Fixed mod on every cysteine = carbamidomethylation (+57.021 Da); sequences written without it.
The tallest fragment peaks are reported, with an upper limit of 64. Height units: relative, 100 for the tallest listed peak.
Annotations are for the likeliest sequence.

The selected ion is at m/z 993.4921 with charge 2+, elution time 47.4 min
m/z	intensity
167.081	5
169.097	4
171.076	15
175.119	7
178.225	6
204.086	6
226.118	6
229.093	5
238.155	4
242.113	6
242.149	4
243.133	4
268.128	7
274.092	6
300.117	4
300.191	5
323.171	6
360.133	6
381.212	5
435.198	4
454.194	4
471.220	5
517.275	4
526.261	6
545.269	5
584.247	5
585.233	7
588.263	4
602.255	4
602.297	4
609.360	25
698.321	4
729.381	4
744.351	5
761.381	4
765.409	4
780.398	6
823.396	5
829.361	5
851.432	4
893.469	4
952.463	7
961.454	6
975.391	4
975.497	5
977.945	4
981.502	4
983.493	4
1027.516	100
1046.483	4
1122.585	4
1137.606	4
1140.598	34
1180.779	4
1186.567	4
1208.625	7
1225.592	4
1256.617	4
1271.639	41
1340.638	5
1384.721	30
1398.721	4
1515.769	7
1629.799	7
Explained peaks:
  226.118 internal PQ
  229.093 internal NN
  243.133 b2
  360.133 internal NNM
  454.194 b4-NH3
  471.220 b4
  584.247 b5-H2O
  585.233 b5-NH3
  588.263 y6
  602.255 b5
  698.321 b6-NH3
  829.361 b7-NH3
  1027.516 y10
  1122.585 y11-H2O
  1140.598 y11
  1225.592 b11-NH3
  1271.639 y12
  1384.721 y13
  1398.721 b12
  1515.769 y14
  1629.799 y15
Sequences that fit: {"LENNMLMLPSVRPQDAGT": "near certain, 99%"}
Formula: C83H140N24O28S2
Monoisotopic mass: 1984.9710 Da
Precursor error: -0.7 ppm
Intensity explained: 55%
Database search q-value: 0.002
Protein: Basement membrane-specific heparan sulfate proteoglycan core protein (HSPG2, P98160)
Location: 3621-3638
Organism: Homo sapiens
Termini: one end was not made by the enzyme
Residues the ladder does not order: L1-E2, P9-R12, P13-T18

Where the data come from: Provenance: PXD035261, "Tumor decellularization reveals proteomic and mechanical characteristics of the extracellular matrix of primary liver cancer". Sample species: Homo sapiens. Proteins were digested with trypsin. Fragment spectra were generated by HCD and measured on Orbitrap Fusion Lumos.